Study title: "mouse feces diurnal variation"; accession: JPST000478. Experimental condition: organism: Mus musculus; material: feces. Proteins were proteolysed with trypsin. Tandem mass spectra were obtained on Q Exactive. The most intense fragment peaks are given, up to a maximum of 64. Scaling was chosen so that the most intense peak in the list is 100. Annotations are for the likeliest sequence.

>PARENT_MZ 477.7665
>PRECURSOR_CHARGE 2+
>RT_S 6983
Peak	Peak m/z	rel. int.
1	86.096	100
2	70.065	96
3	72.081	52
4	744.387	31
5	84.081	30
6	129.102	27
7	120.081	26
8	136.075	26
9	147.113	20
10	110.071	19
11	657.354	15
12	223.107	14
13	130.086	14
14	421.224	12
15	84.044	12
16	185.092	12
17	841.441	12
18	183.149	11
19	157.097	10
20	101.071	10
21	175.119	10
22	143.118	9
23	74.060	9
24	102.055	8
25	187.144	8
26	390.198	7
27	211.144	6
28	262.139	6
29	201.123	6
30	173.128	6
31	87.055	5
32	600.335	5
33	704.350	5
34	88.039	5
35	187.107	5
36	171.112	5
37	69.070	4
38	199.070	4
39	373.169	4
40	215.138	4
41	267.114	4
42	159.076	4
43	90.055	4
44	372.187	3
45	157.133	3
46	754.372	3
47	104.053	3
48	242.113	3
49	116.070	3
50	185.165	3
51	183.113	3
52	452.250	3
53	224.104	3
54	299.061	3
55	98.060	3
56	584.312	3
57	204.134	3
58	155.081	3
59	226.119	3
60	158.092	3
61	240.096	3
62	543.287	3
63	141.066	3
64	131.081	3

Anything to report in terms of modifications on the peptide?
No, nothing to report.

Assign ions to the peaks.
147.113 → y1 +K
262.139 → y2 +D
390.198 → y3 +Q
600.335 → y5 +PI
657.354 → y6 +G
744.387 → y7 +S
841.441 → y8 +P
421.224 → y8²⁺
211.144 → b2 +IP
452.250 → b5 +SGP
129.102 → y1-H2O
130.086 → y1-NH3
372.187 → y3-H2O
373.169 → y3-NH3
183.149 → a2
155.081 → GP internal
157.097 → PS-CO internal
185.092 → PS internal
224.104 → PSG-H2O internal
242.113 → PSG internal
70.065 → P immonium
84.044 → Q-NH3 immonium
84.081 → K-NH3 immonium
86.096 → L/I immonium
88.039 → D immonium
101.071 → Q immonium

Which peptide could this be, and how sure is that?
IPSGPIQDK (confident, 99%)

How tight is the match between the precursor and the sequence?
Computed m/z 477.7664, giving +0.3 ppm error.

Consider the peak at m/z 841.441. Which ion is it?
m/z: 841.441 | Ion: y8 | Description: the last 8 residues (PSGPIQDK), charge 1+

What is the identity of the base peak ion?
At m/z 86.096 the ion is L/I immonium, which denotes the immonium ion of leucine or isoleucine.